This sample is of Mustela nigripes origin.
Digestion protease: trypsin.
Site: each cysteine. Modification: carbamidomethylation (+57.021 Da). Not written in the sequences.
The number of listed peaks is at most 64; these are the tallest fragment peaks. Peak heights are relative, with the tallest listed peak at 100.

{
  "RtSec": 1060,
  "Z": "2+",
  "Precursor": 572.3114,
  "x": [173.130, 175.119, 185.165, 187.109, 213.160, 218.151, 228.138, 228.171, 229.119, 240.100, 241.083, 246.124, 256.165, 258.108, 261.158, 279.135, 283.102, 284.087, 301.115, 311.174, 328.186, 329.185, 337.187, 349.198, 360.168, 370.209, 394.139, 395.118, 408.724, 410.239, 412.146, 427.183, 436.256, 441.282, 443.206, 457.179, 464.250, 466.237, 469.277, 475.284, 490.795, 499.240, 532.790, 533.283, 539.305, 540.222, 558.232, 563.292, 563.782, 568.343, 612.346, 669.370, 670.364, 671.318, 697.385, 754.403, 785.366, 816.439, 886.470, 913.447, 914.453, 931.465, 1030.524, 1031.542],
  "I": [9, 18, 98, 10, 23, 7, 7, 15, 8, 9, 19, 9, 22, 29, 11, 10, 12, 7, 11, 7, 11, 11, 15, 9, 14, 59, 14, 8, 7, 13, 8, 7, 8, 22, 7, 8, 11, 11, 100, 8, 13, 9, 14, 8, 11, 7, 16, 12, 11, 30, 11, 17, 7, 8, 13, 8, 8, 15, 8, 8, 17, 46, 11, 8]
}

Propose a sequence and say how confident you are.
- LVDFGHTLNK - 99%

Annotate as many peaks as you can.
| m/z | ion |
|---|---|
| 185.165 | a2 |
| 213.160 | b2 |
| 261.158 | y2 |
| 311.174 | internal-TLN-H2O |
| 328.186 | b3 |
| 329.185 | internal-TLN |
| 408.724 | y7++ |
| 443.206 | internal-FGHT |
| 466.237 | y8++ |
| 475.284 | y4 |
| 612.346 | y5 |
| 669.370 | y6 |
| 816.439 | y7 |
| 913.447 | y8-H2O |
| 914.453 | y8-NH3 |
| 931.465 | y8 |
| 1030.524 | y9 |

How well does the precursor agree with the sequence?
The theoretical m/z is 572.3115, which gives an error of -0.1 ppm.

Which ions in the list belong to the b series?
b2 and b3.